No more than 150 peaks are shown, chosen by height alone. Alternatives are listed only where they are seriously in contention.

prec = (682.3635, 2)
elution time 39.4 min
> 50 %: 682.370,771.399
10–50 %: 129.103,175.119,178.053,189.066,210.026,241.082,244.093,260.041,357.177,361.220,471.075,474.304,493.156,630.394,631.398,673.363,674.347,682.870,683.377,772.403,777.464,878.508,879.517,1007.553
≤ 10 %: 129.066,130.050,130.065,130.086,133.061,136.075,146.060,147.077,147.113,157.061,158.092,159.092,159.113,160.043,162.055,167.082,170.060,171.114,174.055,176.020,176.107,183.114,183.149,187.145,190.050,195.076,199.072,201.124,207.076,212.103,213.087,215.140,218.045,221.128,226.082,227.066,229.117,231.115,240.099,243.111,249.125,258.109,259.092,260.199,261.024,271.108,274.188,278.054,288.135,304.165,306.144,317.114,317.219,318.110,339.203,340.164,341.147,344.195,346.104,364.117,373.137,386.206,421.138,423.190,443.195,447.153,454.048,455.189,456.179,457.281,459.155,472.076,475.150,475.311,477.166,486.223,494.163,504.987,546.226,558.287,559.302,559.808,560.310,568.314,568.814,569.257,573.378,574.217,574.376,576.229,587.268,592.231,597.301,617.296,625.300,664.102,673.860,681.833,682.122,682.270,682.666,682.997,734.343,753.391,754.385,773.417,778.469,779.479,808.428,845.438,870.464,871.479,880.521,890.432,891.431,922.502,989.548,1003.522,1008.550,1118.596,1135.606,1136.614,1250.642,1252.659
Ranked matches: {"IDQETFGVLSVR": "very strong, 99%"}
PTMs: none
Monoisotopic mass: 1362.7143 Da
Mass error: -1.4 ppm
Bond coverage: 11 of 11
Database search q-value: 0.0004
Protein: Uncharacterized protein (DDB_G0281279, Q54U48)
Taxon: Dictyostelium discoideum
Observed mass: 1362.712 Da
Order not fixed by the main ion series: none
Assignments: y1-NH3 158.092, y1 175.119, a2 201.124, b2 229.117, y2 274.188, int. TFG-H2O 288.135, int. FGV 304.165, int. TFG 306.144, y3-NH3 344.195, b3 357.177, y3 361.220, int. DQE 373.137, y4-NH3 457.281, y4 474.304, y4 iso1 475.311, b4 486.223, y10-H2O++ 559.302, y10-H2O++ iso1 559.808, y10-H2O++ iso2 560.310, y10++ 568.314, y10++ iso1 568.814, b5-H2O 569.257, y5 573.378, y5 iso1 574.376, b5 587.268, y6 630.394, y6 iso1 631.398, precursor-H2O++ 673.363, precursor-H2O++ iso1 673.860, precursor++ 682.370, precursor++ iso1 682.870, precursor++ iso2 683.377, b6 734.343, y7 777.464, y7 iso1 778.469, y7 iso2 779.479, y8 878.508, y8 iso1 879.517, y8 iso2 880.521, b8 890.432, b8 iso1 891.431, y9-H2O 989.548, b9 1003.522, y9 1007.553, y9 iso1 1008.550, y10-NH3 1118.596, y10 1135.606, y10 iso1 1136.614, y11 1250.642

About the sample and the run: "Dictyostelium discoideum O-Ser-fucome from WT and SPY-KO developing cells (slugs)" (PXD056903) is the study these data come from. The sample originates from Dictyostelium discoideum. Conditions of this sample: strain: AX3; genotype: wild type; treatment: immunoprecipitation with anti-O-Ser-fucose antibody; extract: anti-FOS immunoprecipitate. Protein cleavage by trypsin. Instrument = Q Exactive Plus; fragmentation = HCD.